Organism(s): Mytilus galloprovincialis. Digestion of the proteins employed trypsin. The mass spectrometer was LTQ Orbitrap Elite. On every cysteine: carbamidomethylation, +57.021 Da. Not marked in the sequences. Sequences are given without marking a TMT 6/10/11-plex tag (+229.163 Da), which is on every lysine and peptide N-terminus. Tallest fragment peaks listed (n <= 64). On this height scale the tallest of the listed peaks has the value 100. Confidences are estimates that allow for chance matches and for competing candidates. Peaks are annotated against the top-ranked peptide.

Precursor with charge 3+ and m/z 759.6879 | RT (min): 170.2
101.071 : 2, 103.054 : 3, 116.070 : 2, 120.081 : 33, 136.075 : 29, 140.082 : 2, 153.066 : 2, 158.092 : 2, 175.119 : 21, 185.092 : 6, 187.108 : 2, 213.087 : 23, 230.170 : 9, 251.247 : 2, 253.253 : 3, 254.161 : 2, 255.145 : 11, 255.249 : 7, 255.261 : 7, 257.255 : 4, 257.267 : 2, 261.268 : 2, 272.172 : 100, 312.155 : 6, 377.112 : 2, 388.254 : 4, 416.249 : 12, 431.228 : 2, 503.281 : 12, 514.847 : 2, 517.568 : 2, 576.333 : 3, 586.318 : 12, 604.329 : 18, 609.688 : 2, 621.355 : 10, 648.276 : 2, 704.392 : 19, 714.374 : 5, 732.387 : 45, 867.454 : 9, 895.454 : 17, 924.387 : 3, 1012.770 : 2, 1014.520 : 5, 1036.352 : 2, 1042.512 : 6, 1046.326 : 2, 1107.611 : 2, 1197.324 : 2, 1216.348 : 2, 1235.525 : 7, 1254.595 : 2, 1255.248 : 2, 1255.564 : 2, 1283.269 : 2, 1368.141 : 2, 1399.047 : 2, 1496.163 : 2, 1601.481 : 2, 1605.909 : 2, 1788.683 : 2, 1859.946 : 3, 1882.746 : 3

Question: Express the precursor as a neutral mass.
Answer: Using (m/z − 1.00728) × 3, the mass is 2276.042 Da.

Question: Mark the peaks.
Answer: 175.119 y1, 272.172 y2, 648.276 y5, 924.387 y7, 1235.525 y10, 416.249 b1, 503.281 b2, 604.329 b3, 732.387 b4, 895.454 b5, 1042.512 b6, 1254.595 b8, 158.092 y1-17, 254.161 y2-18, 255.145 y2-17, 586.318 b3-18, 714.374 b4-18, 388.254 a1, 576.333 a3, 704.392 a4, 867.454 a5, 1014.520 a6, 185.092 PD-28 internal, 213.087 PD internal, 312.155 PDV internal, 377.112 CTD internal, 101.071 immonium Q, 120.081 immonium F, 136.075 immonium Y, 230.170 tag ion

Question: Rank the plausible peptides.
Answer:
  WSTQYFPDVFECTDPR	0.99

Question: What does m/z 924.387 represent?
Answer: The identity of the m/z 924.387 peak is y7: the last 7 residues (FECTDPR), charge 1+.

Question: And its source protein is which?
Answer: Collagen, type VI, alpha (MGAL_10B062015, A0A8B6DPQ7), residues 275 to 290 (not unique: other genes encoding it, 1).

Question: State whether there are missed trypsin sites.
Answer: Zero.

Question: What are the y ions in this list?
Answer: y1, y2, y5, y7 and y10.